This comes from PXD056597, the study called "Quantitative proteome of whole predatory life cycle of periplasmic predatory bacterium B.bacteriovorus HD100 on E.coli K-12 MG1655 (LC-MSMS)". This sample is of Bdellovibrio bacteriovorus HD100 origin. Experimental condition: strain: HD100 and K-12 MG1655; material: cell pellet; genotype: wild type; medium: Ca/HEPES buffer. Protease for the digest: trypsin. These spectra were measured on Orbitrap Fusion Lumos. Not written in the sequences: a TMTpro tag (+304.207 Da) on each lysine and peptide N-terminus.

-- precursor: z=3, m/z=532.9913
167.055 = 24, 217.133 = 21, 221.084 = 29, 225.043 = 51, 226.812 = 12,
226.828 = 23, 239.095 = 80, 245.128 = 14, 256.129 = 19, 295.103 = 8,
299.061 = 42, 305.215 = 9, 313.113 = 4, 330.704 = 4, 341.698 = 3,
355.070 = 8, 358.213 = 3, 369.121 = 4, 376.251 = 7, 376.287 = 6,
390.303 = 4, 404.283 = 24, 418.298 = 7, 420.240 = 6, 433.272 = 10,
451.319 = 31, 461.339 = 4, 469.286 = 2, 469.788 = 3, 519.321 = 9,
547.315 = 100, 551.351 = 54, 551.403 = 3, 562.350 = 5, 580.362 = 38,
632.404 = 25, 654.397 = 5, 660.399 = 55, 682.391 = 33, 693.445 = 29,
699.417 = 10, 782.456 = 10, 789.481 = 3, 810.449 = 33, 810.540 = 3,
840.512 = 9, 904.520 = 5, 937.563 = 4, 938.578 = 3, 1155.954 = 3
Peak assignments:
451.319  y1
580.362  y2
693.445  y3
840.512  y4
937.563  y5
469.286  y5++
376.251  b1
433.272  b2
547.315  b3
660.399  b4
904.520  b6
562.350  y2-H2O
519.321  a3
632.404  a4
358.213  int. IPF
305.215  tag ion
Interpretation: AGNIPFLEK, probability 0.99
Molecular formula: C62[13C]14H123N13[15N]4O19
Calculated mass: 1595.9532 Da
Share of listed intensity explained: 38%
Backbone bonds with an ion: 8 of 8
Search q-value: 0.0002
Source protein: Riboflavin biosynthesis protein (ribC, Q6MMW6)
Protein positions: 133-141
Protein's organism: Bdellovibrio bacteriovorus
Observed mass: 1595.952 Da
Stretches of unproven order: none